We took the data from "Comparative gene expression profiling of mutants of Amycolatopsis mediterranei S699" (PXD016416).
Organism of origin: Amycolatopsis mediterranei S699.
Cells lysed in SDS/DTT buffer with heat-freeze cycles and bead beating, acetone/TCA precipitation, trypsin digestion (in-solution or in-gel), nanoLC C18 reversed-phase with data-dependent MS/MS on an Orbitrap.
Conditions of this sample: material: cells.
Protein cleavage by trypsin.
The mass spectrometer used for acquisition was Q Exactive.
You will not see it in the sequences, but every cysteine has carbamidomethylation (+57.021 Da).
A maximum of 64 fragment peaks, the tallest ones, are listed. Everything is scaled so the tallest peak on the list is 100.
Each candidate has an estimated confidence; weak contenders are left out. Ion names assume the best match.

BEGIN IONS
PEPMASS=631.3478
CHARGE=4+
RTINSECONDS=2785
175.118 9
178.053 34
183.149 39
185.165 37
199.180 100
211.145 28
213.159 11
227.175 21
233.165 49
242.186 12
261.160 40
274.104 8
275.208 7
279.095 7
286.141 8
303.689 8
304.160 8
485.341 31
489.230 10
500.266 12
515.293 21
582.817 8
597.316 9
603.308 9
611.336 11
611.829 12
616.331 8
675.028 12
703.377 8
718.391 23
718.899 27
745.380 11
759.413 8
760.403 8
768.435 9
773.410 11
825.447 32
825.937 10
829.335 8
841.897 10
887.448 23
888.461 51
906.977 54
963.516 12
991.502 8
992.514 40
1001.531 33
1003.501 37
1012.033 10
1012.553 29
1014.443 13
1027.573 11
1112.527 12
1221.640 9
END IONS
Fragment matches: a2+ at 199.18, b2+ at 227.18, internal GDT at 274.10, y2+ at 275.21, y4+ at 485.34, internal PIYD at 489.23, b5+ at 500.27, y10++ at 582.82, b6+ at 597.32, y11++ at 611.34, y18+++ at 675.03, y13++ at 718.39, y13++ 13C at 718.90, y14-NH3++ at 759.41, y15++ at 825.45, y16++ at 906.98, y17++ at 963.52, y18++ at 1012.03, y9+ at 1027.57, y11+ at 1221.64
ID: LIGDTPIYDVTIGHEDGQLPLKK [0.90]
Modified residues: none
Cleavages seen: 11 of 22
Protein match: Integral membrane protein (RAM_06250, A0A9R0NSF2)